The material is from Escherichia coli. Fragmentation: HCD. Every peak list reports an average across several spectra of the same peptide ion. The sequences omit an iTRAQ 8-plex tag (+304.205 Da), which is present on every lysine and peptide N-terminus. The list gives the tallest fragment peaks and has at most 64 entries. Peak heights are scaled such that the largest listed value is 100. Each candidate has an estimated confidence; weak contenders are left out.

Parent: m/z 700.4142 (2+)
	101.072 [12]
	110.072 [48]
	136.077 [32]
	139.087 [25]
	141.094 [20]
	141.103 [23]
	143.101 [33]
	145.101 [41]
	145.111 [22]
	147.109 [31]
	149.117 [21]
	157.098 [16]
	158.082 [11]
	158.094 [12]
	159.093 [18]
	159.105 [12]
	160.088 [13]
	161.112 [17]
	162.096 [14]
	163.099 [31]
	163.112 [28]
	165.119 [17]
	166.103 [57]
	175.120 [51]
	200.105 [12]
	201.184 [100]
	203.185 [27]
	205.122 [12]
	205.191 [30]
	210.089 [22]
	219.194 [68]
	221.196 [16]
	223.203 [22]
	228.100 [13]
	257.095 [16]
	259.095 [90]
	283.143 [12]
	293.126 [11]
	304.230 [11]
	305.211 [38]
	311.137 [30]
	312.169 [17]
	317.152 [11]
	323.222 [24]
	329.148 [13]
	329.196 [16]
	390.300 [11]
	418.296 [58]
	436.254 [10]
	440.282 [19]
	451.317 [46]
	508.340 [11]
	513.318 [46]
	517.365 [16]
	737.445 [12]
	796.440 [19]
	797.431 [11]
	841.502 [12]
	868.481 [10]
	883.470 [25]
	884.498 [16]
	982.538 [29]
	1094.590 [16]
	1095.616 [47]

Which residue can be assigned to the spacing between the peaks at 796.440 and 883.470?
Difference 87.030, in line with serine (S) (residue mass 87.032).

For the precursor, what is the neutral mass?
It comes to 1398.814 Da, via (m/z − 1.00728) × 2.

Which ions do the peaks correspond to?
y1 +R	175.120
y3 +PG	329.196
y5 +AL	513.318
y8 +PAD	796.440
y9 +S	883.470
y10 +V	982.538
b1 +L	418.296
b2 +V	517.365
y1-NH3	158.094
y3-NH3	312.169
a1	390.300
intact tag	305.211
y8 isotope	797.431

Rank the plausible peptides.
  LVSPADALPGR (near certain, 99%)